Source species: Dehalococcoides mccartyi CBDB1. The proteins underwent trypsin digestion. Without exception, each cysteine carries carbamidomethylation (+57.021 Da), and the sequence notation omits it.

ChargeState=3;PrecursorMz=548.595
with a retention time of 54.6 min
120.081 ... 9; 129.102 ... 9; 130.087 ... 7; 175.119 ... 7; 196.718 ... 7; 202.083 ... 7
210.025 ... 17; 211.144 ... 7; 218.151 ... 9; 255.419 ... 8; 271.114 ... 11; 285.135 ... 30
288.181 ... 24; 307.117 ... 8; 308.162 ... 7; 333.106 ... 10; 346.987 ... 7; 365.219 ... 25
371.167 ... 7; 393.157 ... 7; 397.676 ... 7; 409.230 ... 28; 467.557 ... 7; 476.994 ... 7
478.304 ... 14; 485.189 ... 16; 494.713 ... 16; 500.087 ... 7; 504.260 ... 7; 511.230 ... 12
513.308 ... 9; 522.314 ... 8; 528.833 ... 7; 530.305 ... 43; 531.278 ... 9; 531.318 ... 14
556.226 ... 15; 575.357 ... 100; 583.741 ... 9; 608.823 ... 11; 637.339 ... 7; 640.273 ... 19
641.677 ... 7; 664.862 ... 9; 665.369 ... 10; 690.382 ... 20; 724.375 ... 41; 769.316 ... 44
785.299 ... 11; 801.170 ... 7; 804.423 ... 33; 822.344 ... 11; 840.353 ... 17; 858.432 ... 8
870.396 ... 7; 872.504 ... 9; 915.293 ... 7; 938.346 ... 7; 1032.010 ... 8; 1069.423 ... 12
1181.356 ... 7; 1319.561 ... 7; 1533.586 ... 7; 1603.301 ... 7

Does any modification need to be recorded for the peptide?
No.

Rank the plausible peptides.
FHPEEEANDPIFAK
Conf.: secure, 99%

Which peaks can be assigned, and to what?
F immonium 120.081 | y1-H2O 129.102 | y1-NH3 130.087 | int PI 211.144 | y2 218.151 | b2 285.135 | y5++ 288.181 | y3 365.219 | y4 478.304 | int PEEE 485.189 | b4 511.230 | int PEEEA 556.226 | y5 575.357 | b10++ 583.741 | b5 640.273 | y6 690.382 | b6 769.316 | y7 804.423 | b7-H2O 822.344 | b7 840.353 | y8-NH3 858.432 | b9 1069.423

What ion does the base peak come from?
At m/z 575.357 the ion is y5, which denotes the last 5 residues (PIFAK), charge 1+.

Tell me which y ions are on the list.
y2, y3, y4, y5, y6 and y7.

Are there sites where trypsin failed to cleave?
There are none.

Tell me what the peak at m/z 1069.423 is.
mz=1069.423; ion=b9; description=the first 9 residues (FHPEEEAND), charge 1+